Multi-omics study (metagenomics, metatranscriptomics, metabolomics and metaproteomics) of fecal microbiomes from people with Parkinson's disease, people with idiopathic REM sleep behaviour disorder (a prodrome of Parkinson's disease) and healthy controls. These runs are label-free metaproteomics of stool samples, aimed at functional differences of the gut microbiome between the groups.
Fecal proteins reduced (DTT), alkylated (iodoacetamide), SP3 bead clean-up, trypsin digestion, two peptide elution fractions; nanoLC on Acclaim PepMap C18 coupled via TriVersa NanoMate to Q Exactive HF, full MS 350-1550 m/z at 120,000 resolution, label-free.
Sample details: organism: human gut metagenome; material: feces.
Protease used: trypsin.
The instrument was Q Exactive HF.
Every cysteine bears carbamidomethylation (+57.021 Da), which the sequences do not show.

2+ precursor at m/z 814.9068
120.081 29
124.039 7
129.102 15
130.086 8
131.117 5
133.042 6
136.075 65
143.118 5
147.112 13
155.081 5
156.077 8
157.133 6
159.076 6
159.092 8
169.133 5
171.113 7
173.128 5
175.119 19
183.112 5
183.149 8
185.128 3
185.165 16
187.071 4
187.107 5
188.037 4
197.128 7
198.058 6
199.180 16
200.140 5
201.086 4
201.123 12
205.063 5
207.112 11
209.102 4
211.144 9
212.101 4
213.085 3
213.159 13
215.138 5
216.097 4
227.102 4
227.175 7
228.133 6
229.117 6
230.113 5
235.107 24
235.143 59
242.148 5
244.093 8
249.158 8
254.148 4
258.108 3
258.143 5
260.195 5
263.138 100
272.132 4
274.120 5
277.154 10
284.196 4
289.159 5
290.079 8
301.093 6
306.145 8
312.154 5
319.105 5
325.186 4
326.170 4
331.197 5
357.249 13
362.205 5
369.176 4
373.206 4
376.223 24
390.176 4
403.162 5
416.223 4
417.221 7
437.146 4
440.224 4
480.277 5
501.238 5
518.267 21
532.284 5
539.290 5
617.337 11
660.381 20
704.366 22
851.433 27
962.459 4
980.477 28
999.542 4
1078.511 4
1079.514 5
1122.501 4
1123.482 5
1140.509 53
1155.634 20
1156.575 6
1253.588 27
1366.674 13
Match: VYLLCEFSVTQNR - 99%
PTMs: only the fixed ones
Molecular formula: C72H113N19O22S
Theoretical neutral mass: 1627.8028 Da
Precursor mass error: -2.3 ppm
Share of listed intensity explained: 63%
Bonds covered: 11 of 12
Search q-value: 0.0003
Marked peaks:
m/z 263.138: b2
m/z 136.075: imm. Y
m/z 235.143: a2
m/z 1140.509: y9
m/z 120.081: imm. F
m/z 980.477: y8
m/z 851.433: y7
m/z 1253.588: y10
m/z 376.223: b3
m/z 235.107: int(FS)
m/z 704.366: y6
m/z 518.267: y4
m/z 175.119: y1
m/z 199.180: int(LL-CO)
m/z 1366.674: y11
m/z 201.123: int(VT)
m/z 207.112: int(FS-CO)
m/z 617.337: y5
m/z 277.154: int(YL)
m/z 290.079: int(CE)
m/z 249.158: int(YL-CO)
m/z 227.175: int(LL)
m/z 417.221: y3
m/z 133.042: imm. C(cam)
m/z 173.128: int(VT-CO)
m/z 274.120: int(LC)
m/z 230.113: int(TQ)
m/z 183.112: int(VT-H2O)
m/z 289.159: y2
m/z 501.238: y4-NH3
m/z 1123.482: y9-NH3
m/z 187.107: int(SV)
m/z 403.162: int(LCE)
m/z 212.101: int(TQ-H2O)
m/z 437.146: int(CEF)
m/z 1122.501: y9-H2O
m/z 272.132: y2-NH3
m/z 962.459: y8-H2O